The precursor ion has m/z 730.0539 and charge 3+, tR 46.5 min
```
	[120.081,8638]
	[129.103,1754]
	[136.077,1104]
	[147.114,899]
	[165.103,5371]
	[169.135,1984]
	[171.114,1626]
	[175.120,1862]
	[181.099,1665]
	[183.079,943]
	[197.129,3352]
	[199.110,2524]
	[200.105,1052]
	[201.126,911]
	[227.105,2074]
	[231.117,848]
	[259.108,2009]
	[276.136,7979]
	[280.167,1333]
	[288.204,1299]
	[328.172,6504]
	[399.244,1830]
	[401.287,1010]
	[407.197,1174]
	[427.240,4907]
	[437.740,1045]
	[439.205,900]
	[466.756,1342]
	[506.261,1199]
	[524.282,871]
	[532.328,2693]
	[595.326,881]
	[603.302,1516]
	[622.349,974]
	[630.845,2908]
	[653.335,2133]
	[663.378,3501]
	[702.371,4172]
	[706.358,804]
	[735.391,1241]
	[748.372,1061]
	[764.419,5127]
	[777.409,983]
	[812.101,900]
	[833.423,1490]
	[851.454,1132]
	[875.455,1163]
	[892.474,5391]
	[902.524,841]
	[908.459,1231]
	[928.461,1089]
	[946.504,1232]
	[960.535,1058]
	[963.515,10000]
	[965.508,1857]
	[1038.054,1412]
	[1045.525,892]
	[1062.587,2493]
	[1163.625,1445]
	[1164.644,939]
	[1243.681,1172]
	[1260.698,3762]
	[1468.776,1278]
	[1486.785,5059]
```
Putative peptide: FQPVMVPEPTVAQTMMILR (99%)
Modified residues: none
Calculated monoisotopic mass: 2187.1254 Da
Precursor mass error: +6.6 ppm
Intensity explained: 74%
Bond coverage: 14 of 18
Observed mass: 2187.140 Da
Order taken from the database: F1-Q2, P3-M5, P7-E8
Fragment ions: immonium F = 120.081, int. PV-CO = 169.135, int. VA = 171.114, y1 = 175.120, int. PT-H2O = 181.099, int. PV = 197.129, int. PT = 199.110, int. AQ = 200.105, int. TV = 201.126, int. PE = 227.105, int. VM = 231.117, b2-NH3 = 259.108, b2 = 276.136, y2 = 288.204, int. PVM = 328.172, y3 = 401.287, int. PVMV = 427.240, y7-H2O++ = 437.740, y4 = 532.328, b5 = 603.302, y11++ = 630.845, int. PVMVPE = 653.335, y5 = 663.378, b6 = 702.371, y13-NH3++ = 735.391, y6 = 764.419, y7-NH3 = 875.455, y7 = 892.474, b8 = 928.461, y8 = 963.515, y9 = 1062.587, y10 = 1163.625, y11 = 1260.698, y13-H2O = 1468.776, y13 = 1486.785

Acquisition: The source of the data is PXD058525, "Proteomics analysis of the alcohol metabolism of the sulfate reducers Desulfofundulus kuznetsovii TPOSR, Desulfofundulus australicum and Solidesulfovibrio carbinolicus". The enzyme used for digestion was trypsin. These are HCD spectra acquired on Orbitrap Exploris 480.